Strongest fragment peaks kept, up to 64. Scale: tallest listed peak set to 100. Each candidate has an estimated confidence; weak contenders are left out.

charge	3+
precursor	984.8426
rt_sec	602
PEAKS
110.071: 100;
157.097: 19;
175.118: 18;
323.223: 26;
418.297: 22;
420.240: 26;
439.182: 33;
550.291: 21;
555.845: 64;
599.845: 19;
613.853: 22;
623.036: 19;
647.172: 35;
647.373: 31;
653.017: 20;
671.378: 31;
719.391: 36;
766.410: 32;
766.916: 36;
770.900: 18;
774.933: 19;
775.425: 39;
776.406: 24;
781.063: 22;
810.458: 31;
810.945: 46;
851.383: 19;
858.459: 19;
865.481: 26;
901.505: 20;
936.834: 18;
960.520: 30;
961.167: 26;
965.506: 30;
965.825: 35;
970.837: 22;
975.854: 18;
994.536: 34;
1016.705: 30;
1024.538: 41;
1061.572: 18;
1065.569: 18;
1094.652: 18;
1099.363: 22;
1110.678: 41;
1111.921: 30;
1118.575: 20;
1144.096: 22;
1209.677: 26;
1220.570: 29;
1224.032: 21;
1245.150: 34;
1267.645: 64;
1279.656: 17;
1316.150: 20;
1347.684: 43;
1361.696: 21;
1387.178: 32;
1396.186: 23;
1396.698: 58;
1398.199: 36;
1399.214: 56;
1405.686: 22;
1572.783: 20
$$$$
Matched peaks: y1+ 175.118; y6+ 671.378; y10+ 1110.678; y10++ 555.845; y14++ 774.933; y15++ 810.458; y19++ 1024.538; b1+ 420.240; b4+ 719.391; b5+ 776.406; b9+ 1220.570; y14-NH3++ 766.410; y16-NH3++ 858.459; b21-H2O++ 1245.150; int PPED 439.182; y14-NH3++ iso1 766.916
Proposed peptide: [TMTpro]-DLGEGEEGELAPPEDLLGRPQALSR (very likely, 90%)
Modified residues: a TMTpro tag on the N-terminus
Bond coverage: 10 of 24
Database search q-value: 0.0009
Taxon: Homo sapiens
Residues the ladder does not order: L2-E4, E7-E9, P12-D15, L16-R19, P20-S24

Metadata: Source organism: Homo sapiens. Sample conditions: run type: fraction series; material: spinal cord tissue; extract: high-pH reversed-phase peptide fraction; fraction: 43. The sample was digested using trypsin. MS instrument: Orbitrap Astral | fragmentation: HCD.